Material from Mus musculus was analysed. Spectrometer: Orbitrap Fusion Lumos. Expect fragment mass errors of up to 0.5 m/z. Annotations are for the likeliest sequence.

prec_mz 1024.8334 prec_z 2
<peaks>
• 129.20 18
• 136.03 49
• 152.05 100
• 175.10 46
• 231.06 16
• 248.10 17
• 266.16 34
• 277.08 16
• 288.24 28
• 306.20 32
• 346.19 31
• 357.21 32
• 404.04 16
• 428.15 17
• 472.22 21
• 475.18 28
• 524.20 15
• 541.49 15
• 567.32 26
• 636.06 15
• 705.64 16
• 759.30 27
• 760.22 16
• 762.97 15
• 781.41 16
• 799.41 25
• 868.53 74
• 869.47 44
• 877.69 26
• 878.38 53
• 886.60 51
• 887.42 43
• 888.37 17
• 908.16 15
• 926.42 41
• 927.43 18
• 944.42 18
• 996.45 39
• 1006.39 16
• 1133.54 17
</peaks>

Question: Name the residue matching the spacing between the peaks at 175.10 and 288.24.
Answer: Delta = 113.14; match: leucine or isoleucine (L/I) (residue mass 113.08).

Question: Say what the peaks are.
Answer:
y1 +R: 175.10
y2 +I: 288.24
b2 +DD: 231.06
b3 +D: 346.19
b4 +E: 475.18
b6 +FH: 759.30
y3-H3PO4: 357.21
y4-H3PO4: 472.22
b6 isotope: 760.22

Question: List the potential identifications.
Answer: DDDEFHKS(ph)ES(ph)EDS(ph)IR - secure, 99%

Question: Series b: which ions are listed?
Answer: b2, b3, b4 and b6.

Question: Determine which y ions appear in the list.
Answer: y1 and y2.